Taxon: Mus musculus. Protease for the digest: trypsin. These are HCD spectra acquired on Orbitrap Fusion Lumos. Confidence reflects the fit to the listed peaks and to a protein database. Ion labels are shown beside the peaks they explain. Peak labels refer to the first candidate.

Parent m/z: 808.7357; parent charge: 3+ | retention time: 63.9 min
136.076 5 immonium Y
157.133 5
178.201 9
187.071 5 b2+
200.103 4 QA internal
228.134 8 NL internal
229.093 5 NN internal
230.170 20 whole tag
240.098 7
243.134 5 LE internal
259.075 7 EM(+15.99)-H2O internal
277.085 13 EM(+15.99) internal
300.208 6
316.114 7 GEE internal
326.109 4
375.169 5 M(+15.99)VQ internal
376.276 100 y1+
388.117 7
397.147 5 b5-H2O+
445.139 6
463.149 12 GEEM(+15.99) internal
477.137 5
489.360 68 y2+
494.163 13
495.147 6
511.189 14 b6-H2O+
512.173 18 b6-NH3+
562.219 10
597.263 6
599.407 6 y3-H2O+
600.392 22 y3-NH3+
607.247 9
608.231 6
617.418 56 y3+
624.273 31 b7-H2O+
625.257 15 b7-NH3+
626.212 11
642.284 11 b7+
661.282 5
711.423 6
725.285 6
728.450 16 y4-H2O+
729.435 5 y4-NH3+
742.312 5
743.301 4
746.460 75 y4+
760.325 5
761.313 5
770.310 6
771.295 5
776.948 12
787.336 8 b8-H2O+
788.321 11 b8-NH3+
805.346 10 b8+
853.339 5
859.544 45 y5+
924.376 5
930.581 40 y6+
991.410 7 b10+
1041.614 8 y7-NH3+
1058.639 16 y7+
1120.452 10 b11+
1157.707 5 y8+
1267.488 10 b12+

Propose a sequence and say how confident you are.
EGGGNNLYGEEM(+15.99)VQALEQLK(+229.16) (0.99)

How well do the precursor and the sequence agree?
Error in ppm: +0.5 (calculated m/z 808.7353).

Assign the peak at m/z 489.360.
That peak, m/z 489.360, is y2+: the last 2 residues (LK), charge 1+.